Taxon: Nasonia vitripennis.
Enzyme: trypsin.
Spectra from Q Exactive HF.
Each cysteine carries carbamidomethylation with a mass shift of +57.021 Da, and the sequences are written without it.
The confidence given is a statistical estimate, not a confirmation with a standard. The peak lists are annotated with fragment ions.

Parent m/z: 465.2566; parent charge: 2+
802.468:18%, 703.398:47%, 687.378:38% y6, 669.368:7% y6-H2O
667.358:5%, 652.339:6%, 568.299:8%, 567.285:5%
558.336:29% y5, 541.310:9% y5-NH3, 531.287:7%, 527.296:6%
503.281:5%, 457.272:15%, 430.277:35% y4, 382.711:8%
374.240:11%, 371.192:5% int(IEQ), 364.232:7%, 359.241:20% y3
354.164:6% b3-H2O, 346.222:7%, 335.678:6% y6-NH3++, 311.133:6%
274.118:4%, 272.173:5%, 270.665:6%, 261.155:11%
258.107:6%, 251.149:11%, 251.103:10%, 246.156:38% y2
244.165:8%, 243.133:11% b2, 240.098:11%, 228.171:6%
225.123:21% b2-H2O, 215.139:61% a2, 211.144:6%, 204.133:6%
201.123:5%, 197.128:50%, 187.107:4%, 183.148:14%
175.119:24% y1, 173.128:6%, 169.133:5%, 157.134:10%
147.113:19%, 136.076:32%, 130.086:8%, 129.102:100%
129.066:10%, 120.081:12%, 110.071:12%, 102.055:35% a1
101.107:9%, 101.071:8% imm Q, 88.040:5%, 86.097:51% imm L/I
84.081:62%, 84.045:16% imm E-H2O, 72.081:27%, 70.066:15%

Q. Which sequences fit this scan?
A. EIEQAIAR
Chance of being right: 0.99
Apparently also in the isolation window: KVSLELGGK [z=2] - y1 147.113, y2 204.133, b2 228.171, y3 261.155, y4 374.240, y5 503.281, y7 703.398, y8 802.468